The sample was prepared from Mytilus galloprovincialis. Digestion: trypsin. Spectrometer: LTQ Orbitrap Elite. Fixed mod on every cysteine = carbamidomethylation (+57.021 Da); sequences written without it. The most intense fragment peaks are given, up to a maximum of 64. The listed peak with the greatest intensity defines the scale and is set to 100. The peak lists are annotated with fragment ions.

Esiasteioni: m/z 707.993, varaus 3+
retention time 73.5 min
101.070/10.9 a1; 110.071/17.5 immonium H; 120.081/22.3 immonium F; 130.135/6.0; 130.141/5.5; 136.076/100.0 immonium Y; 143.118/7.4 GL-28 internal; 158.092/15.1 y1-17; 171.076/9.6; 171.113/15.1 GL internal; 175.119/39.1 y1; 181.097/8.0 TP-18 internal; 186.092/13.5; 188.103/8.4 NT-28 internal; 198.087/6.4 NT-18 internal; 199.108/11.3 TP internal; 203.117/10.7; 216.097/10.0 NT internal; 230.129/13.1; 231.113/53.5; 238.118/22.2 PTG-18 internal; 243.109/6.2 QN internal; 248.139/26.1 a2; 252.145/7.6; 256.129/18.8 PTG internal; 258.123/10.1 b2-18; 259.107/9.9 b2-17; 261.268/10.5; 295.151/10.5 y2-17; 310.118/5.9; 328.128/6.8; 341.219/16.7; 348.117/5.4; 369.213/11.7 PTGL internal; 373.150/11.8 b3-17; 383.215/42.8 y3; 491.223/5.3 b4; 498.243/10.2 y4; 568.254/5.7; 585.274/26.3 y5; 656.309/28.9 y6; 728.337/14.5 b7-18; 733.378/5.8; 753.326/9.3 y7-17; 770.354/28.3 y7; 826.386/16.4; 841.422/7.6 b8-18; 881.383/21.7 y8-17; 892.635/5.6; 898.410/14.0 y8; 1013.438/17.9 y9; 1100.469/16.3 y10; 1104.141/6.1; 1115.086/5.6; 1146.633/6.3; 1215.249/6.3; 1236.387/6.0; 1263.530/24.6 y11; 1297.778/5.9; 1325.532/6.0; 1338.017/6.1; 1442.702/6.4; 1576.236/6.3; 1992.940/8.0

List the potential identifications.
{"QFNTPTGLYSDQNASDAHR": "very high, 99%"}

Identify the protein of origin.
LIM domain-binding protein 3 (MGAL_10B062920, A0A8B6DNG4), residues 120 to 138.

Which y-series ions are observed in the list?
y1, y3, y4, y5, y6, y7, y8, y9, y10 and y11.

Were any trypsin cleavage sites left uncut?
The peptide contains none.